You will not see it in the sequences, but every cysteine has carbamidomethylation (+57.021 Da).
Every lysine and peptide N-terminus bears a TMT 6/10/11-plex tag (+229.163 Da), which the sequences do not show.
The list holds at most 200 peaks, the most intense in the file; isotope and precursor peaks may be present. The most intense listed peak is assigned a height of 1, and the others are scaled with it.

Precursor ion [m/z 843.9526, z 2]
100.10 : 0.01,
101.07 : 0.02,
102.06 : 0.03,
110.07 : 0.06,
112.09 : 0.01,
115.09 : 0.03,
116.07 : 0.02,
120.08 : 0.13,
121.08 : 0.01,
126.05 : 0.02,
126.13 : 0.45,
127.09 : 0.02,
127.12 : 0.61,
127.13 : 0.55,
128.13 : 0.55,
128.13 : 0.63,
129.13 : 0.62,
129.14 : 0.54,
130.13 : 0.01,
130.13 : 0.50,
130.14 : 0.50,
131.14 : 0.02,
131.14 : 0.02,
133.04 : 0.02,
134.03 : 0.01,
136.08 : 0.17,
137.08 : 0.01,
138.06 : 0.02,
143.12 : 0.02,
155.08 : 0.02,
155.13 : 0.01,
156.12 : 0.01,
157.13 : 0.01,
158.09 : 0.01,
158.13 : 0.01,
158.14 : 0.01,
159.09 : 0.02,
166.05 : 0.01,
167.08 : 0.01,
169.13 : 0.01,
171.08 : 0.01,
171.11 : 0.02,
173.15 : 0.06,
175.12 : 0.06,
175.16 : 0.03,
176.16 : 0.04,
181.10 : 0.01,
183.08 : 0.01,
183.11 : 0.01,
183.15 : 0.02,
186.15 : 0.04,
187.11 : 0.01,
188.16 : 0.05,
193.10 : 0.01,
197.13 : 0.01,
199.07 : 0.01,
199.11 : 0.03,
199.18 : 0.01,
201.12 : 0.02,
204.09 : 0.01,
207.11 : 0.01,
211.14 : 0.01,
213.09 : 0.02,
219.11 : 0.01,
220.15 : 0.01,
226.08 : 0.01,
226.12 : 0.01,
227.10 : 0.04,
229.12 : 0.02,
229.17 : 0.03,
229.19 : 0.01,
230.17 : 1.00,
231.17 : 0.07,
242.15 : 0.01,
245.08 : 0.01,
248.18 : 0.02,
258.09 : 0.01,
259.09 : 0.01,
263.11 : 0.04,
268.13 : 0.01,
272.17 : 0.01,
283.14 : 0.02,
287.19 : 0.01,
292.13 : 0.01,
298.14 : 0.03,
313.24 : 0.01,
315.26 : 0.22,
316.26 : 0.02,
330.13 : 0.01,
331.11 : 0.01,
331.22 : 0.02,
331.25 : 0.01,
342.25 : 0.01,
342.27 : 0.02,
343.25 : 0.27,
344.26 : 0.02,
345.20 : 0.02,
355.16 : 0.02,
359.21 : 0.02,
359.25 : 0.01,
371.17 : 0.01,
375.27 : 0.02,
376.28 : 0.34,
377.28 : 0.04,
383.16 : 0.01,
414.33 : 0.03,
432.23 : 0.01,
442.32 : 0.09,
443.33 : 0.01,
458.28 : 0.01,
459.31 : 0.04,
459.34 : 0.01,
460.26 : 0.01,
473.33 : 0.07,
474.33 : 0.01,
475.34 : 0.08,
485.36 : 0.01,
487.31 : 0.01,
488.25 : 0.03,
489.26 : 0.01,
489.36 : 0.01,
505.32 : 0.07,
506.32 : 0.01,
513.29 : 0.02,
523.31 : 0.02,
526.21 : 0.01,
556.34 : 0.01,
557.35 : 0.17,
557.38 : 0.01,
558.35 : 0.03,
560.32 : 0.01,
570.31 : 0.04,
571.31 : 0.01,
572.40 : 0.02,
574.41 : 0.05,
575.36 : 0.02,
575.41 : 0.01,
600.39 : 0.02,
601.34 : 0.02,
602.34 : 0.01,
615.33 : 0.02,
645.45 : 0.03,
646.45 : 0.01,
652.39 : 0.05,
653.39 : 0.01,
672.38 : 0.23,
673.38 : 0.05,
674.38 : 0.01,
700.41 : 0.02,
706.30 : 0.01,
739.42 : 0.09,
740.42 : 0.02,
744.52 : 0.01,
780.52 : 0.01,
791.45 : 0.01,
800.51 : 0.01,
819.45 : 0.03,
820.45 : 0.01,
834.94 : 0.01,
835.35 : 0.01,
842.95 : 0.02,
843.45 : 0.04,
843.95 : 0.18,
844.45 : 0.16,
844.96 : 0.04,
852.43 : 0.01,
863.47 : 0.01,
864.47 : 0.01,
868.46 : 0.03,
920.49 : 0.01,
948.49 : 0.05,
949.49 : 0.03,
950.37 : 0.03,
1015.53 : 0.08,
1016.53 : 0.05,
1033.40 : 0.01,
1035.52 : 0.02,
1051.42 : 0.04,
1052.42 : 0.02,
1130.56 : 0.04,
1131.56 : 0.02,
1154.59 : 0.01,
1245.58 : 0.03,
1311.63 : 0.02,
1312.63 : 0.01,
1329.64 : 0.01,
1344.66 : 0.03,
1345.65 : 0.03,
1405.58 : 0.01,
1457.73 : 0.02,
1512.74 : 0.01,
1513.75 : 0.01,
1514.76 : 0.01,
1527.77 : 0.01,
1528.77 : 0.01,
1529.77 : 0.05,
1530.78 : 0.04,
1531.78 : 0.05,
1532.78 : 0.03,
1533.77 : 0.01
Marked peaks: 102.06 imm. E, 120.08 imm. F, 121.08 imm. F 13C, 126.13 reporter, 127.12 reporter, 127.13 reporter, 128.13 reporter, 128.13 reporter, 129.13 reporter, 129.14 reporter, 130.13 reporter, 130.13 reporter, 130.14 reporter, 131.14 reporter, 131.14 reporter, 230.17 intact tag, 231.17 intact tag 13C, 315.26 a1, 316.26 a1 13C, 330.13 internal VDD, 343.25 b1, 344.26 b1 13C, 359.25 y1-NH3, 376.28 y1, 377.28 y1 13C, 414.33 a2, 442.32 b2, 443.33 b2 13C, 487.31 y2-H2O, 505.32 y2, 506.32 y2 13C, 557.35 b3, 558.35 b3 13C, 652.39 y3, 653.39 y3 13C, 672.38 b4, 673.38 b4 13C, 674.38 b4 13C2, 739.42 y4, 740.42 y4 13C, 791.45 a5, 819.45 b5, 820.45 b5 13C, 834.94 parent-H2O^2+, 843.95 parent^2+, 844.45 parent^2+ 13C, 844.96 parent^2+ 13C2, 868.46 y5, 920.49 a6, 948.49 b6, 949.49 b6 13C, 1015.53 y6, 1016.53 y6 13C, 1035.52 b7, 1130.56 y7, 1131.56 y7 13C, 1245.58 y8, 1311.63 b9, 1312.63 b9 13C, 1344.66 y9, 1345.65 y9 13C
Leading candidate: IVDDFESFEK
Reliability: 99%
Also possible: none close
Modified residues: only the fixed ones | Molecular formula: C72[13C]8H121N13[15N]2O24 | Calculated mass: 1685.8918 Da | Bond coverage: 9 of 9 | Protein: Collagen alpha-1(XII) chain (COL12A1, Q99715) | Organism: Homo sapiens

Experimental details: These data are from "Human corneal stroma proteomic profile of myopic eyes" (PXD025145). Material from Homo sapiens was analysed. Proteolytic enzyme: trypsin. The instrument in this experiment was Q Exactive; ions were fragmented by HCD.